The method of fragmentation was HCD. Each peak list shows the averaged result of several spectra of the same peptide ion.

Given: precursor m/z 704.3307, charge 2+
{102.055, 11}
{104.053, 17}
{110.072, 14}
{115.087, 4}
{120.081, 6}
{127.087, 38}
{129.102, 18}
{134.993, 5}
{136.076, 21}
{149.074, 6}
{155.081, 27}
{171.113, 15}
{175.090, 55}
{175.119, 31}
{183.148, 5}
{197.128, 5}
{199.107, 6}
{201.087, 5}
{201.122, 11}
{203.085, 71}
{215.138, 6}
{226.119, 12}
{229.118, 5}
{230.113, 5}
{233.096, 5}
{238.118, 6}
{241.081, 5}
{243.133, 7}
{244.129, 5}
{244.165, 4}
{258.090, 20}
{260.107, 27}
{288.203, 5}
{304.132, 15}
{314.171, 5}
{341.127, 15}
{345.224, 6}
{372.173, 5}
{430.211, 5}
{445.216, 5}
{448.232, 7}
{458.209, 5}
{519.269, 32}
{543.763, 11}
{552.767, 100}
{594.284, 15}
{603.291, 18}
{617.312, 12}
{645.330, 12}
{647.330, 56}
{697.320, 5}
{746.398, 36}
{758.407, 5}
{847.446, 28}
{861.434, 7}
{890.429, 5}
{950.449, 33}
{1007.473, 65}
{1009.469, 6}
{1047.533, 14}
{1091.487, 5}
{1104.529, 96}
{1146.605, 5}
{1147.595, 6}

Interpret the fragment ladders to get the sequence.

The precursor at m/z 704.3307, charge 2+, has a neutral mass of 1406.647 Da.

Beginning at water plus a proton (19.018), read the y ions from the C-terminus:
y1 175.119: +156.101 = R
y2 288.203: +113.084 = L/I
y3 345.224: +57.021 = G
y4 448.232: +103.008 = C
y5 519.269: +71.037 = A
y6 647.330: +128.061 = Q
y7 746.398: +99.068 = V
y8 847.446: +101.048 = T
y9 950.449: +103.003 = C
y10 1007.473: +57.024 = G
y11 1104.529: +97.056 = P
Remaining mass between the last y ion and MH+: 303.13 = a gap (could be M(+15.99) + R, in either order)

b series, read from the N-terminus, beginning at a proton (1.007):
b2 203.085: +202.078 = a gap (could be A + M, or C + V, or D + S, or T + T, in either order)
b3 304.132: +101.047 = T
b5 458.209: +154.077 = a gap (could be G + P, in either order)

Reading, N- to C-terminus: <202.078>TPGCTVQACGLR (unresolved stretches are given as masses). Read L as L or I.

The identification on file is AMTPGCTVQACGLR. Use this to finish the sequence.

202.078 Da is AM, whose residues add up to 202.078.
Whole peptide: calculated 1406.647 Da, measured 1406.647.

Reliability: firm
Interpreted peaks: 175.119 is y1, 288.203 is y2, 345.224 is y3, 448.232 is y4, 519.269 is y5, 647.330 is y6, 746.398 is y7, 847.446 is y8, 950.449 is y9, 1007.473 is y10, 1104.529 is y11, 552.767 is y11++, 603.291 is y12++, 203.085 is b2, 304.132 is b3, 458.209 is b5, 543.763 is y11-H2O++, 594.284 is y12-H2O++, 175.090 is a2, 430.211 is a5, 127.087 is internal-PG-CO, 155.081 is internal-PG, 171.113 is internal-GL, 199.107 is internal-TP, 201.122 is internal-TV, 233.096 is internal-MT, 258.090 is internal-PGC, 104.053 is M immonium